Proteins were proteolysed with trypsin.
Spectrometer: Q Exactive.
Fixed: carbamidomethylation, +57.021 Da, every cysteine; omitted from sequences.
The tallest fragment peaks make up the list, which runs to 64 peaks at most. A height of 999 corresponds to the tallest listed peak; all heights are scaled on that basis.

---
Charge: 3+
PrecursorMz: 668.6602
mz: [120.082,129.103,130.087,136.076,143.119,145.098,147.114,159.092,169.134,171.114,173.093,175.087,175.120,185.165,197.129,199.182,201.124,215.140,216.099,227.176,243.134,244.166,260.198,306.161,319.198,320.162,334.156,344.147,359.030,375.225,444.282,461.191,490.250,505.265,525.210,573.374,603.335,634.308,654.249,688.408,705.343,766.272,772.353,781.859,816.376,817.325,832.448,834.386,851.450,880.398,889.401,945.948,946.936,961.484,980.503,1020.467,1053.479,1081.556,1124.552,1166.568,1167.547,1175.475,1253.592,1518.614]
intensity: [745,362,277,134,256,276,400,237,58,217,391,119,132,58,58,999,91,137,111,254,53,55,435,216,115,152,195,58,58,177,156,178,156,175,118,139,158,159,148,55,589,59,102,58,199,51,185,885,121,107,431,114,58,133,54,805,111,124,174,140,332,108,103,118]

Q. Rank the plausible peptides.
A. LLSQGDHEYETQIDDLK (prob. 99%)

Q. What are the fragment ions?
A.
- y1-18, 129.103
- y1-17, 130.087
- immonium Y, 136.076
- y1, 147.114
- a2, 199.182
- b2, 227.176
- y2, 260.198
- internal IDD, 344.147
- y3, 375.225
- y4, 490.250
- y5, 603.335
- y13^2, 781.859
- y7, 832.448
- y15-18^2, 880.398
- y15^2, 889.401
- y16^2, 945.948
- y8, 961.484
- y9, 1124.552
- y10, 1253.592